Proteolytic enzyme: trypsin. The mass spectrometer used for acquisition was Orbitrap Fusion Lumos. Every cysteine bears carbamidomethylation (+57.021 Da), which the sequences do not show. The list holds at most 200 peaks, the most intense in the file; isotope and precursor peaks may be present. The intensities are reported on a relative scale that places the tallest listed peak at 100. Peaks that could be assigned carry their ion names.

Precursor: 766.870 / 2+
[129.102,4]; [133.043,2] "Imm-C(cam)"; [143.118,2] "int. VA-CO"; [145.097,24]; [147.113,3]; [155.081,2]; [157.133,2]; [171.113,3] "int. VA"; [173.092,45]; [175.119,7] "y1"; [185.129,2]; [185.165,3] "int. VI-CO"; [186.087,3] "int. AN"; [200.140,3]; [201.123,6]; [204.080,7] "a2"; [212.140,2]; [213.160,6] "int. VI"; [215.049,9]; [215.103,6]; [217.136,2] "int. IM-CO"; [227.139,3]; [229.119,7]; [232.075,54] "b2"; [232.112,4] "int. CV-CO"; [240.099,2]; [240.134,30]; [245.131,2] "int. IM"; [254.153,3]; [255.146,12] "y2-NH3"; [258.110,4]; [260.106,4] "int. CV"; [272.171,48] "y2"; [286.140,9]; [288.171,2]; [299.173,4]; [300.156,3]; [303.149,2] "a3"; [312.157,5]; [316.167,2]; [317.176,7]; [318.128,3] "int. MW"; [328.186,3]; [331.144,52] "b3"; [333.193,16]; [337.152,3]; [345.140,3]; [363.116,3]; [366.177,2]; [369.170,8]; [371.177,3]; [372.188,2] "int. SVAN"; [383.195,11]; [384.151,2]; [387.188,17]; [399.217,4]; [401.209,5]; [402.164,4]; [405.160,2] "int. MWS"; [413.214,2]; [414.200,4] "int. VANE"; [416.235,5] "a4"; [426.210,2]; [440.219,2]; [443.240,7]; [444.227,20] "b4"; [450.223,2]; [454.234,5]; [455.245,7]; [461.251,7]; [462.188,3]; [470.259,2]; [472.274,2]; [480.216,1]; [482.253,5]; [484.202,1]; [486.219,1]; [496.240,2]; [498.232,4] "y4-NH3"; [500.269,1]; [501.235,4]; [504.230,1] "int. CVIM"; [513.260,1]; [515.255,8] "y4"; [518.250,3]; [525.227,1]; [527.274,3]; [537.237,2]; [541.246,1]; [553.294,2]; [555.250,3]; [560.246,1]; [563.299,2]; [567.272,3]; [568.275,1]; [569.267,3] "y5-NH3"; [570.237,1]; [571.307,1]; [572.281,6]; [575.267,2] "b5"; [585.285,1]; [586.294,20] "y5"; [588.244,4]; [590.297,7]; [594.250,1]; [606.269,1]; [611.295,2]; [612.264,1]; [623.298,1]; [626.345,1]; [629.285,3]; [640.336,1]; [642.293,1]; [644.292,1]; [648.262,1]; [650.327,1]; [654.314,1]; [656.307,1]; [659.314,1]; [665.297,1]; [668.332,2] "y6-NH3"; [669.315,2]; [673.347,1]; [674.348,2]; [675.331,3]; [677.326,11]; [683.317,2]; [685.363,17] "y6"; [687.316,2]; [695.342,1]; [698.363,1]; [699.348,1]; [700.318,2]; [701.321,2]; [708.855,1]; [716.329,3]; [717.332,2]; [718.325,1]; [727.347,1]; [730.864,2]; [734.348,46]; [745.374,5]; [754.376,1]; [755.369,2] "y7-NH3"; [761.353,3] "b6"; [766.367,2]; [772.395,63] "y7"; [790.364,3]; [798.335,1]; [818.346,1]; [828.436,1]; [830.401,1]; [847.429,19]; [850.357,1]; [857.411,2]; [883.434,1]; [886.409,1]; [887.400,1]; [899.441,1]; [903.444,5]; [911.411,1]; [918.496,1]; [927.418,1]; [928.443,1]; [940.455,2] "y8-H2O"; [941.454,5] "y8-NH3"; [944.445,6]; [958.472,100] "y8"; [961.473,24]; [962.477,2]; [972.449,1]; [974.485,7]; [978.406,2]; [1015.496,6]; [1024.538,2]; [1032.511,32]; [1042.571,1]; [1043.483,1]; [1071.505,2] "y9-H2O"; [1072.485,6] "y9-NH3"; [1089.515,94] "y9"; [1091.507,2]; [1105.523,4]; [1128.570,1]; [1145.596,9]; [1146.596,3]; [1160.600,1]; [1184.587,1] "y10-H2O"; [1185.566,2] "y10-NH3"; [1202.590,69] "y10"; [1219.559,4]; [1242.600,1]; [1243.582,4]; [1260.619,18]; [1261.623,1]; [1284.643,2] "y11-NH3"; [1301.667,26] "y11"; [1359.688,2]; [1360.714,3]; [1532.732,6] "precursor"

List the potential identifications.
ACVIMWSVANEPR 99%

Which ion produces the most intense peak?
The annotation at m/z 958.472 is y8, which stands for the last 8 residues (WSVANEPR), charge 1+.

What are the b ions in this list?
b2, b3, b4, b5 and b6.

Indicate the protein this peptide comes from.
Beta-glucuronidase (g.39279, A0A1B6FKQ2, Cuerna arida), residues 461 to 473 (not unique: other genes encoding it, 1).

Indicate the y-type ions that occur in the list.
y1, y2, y4, y5, y6, y7, y8, y9, y10 and y11.